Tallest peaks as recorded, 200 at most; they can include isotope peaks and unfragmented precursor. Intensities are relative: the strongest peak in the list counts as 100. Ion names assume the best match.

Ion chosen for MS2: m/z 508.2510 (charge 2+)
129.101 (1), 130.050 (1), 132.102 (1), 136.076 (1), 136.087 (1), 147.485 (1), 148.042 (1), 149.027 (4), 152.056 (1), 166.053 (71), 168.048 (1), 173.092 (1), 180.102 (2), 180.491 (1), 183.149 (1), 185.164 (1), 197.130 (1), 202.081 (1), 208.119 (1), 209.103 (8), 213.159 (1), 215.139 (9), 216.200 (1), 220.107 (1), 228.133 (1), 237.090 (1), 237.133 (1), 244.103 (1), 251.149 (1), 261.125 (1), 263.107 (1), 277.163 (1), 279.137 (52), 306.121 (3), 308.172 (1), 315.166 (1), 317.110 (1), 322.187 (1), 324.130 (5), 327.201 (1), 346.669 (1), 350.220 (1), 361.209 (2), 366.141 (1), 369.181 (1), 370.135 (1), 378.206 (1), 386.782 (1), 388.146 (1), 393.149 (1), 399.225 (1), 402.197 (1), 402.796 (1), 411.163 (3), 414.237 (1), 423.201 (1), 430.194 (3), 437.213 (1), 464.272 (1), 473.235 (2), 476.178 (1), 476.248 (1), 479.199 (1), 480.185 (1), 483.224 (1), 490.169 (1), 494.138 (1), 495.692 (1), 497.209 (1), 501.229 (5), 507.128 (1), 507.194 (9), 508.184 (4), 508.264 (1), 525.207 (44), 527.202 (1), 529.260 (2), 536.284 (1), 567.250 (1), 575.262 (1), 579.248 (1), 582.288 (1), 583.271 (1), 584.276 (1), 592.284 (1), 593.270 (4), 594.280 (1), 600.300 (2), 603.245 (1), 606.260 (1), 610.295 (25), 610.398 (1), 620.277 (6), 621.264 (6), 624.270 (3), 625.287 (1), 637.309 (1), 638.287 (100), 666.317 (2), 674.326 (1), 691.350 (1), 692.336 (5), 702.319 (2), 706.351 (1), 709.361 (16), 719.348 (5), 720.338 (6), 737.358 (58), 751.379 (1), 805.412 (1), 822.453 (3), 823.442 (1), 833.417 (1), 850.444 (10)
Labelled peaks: 638.287: b6, 166.053: y1, 737.358: b7, 279.137: y2, 525.207: b5, 610.295: a6, 709.361: a7, 850.444: b8, 215.139: y2-CH4SO, 209.103: b2, 720.338: b7-NH3, 620.277: b6-H2O, 621.264: b6-NH3, 719.348: b7-H2O, 324.130: b3, 306.121: b3-H2O, 411.163: b4, 430.194: int. DSNI, 317.110: int. DSN, 378.206: y3, 833.417: b8-NH3, 185.164: int. IV-CO, 476.248: prec-CH4SO++, 388.146: int. ADSN, 497.209: a5, 213.159: int. IV, 393.149: b4-H2O, 315.166: int. SNI, 369.181: b7++, 414.237: int. SNIV, 261.125: y2-H2O, 263.107: b5++, 148.042: y1-H2O, 228.133: int. NI, 327.201: int. NIV, 202.081: int. SN
Rank 1: HADSNIVIM[Oxidation]
Confidence: 99%
Formula: C42H70N12O15S
Theoretical neutral mass: 1014.4804 Da
Matched intensity: 84%
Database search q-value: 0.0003
Neutral mass: 1014.487 Da

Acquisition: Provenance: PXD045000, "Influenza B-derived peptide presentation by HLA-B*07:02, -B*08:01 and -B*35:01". The sample was obtained from Homo sapiens. The sample: strain: C1R.B*35:01; material: B-lymphoblastoid cells; genotype: transfected with HLA-B*35:01; treatment: uninfected; extract: HLA class I peptides immunopurified with W6/32 antibody; fraction: pool 8. Peptides analyzed as is, no protease digest. Mass spectrometer used: Q Exactive.